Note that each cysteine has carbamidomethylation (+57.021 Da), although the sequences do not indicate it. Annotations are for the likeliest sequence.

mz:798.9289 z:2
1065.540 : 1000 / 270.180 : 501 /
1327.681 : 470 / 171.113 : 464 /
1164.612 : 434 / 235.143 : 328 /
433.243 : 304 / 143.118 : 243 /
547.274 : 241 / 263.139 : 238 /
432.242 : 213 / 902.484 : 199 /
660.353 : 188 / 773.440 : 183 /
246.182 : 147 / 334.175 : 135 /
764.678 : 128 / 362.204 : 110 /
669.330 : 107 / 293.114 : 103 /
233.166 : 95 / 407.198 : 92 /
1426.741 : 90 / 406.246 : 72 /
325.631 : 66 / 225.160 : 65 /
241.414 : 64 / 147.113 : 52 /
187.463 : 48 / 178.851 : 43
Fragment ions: 147.11 y1, 246.18 y2, 432.24 y4, 547.27 y5, 660.35 y6, 773.44 y7, 902.48 y8, 1065.54 y9, 1164.61 y10, 1327.68 y11, 1426.74 y12, 171.11 b2, 270.18 b3, 433.24 b4, 143.12 a2, 235.14 int(VY-CO), 263.14 int(VY), 293.11 int(YE)
ID: AVVYVYELIDGEVK
Estimated probability: 0.99
Mods: none
Elemental formula: C75H117N15O23
Calculated mass: 1595.8447 Da
Precursor error: -0.9 ppm
Intensity explained: 84%
Bond coverage: 11 of 13
Protein match: Vacuolar protein sorting-associated protein 29 (VPS29, Q9STT2)
Species: Arabidopsis thaliana
Order not fixed by the main ion series: A1-V2, G11-E12

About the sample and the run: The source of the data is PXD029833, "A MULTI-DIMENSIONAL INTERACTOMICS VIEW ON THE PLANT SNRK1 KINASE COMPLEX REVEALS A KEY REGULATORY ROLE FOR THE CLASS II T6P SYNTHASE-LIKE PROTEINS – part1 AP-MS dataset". Organism of origin: Arabidopsis thaliana. GSrhino tag affinity purification on IgG magnetic beads from total protein extracts (some with DSP cross-linking or digitonin, or TAP), on-bead or in-solution Trypsin/Lys-C digestion, label-free LC-MS/MS on LTQ Orbitrap Velos or Q Exactive. The protein sample was treated with trypsin for digestion.